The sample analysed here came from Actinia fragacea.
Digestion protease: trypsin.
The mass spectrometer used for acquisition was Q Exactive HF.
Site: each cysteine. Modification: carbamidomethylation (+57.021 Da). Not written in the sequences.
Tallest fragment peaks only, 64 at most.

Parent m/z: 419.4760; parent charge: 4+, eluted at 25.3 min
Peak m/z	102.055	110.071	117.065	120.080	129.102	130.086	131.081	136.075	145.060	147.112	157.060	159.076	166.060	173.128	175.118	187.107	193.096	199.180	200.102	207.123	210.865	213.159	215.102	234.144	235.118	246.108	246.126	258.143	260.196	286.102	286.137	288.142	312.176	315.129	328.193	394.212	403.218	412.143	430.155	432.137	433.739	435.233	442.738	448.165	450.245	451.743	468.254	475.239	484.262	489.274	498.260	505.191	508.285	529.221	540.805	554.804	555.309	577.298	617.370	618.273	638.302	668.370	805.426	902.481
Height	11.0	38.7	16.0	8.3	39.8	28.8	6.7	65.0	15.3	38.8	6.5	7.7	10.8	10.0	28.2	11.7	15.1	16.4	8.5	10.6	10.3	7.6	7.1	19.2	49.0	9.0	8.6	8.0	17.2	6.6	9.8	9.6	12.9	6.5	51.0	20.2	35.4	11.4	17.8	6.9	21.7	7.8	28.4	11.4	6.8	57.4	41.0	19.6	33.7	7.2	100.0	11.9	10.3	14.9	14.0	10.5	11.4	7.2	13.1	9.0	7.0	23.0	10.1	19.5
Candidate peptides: {"SGTSDVILPHTVPHSK": "99%"}
Chemical formula: C73H119N21O24 | Monoisotopic mass: 1673.8737 Da | Bonds covered: 10 of 15 | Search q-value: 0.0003 | Protein match: DELTA-actitoxin-Afr1c (A0A515MEN7) | Protein positions: 54-69 | Neutral mass: 1673.875 Da
Explained peaks: 110.071 -> imm(H) | 117.065 -> a2 | 129.102 -> y1-H2O | 130.086 -> y1-NH3 | 145.060 -> b2 | 147.112 -> y1 | 234.144 -> y2 | 246.108 -> b3 | 315.129 -> b4-H2O | 394.212 -> y7-H2O++ | 403.218 -> y7++ | 430.155 -> b5-H2O | 435.233 -> int(PHTV) | 442.738 -> y8-H2O++ | 448.165 -> b5 | 450.245 -> y4-H2O | 451.743 -> y8++ | 468.254 -> y4 | 508.285 -> y9++ | 529.221 -> b6-H2O | 668.370 -> y6 | 805.426 -> y7 | 902.481 -> y8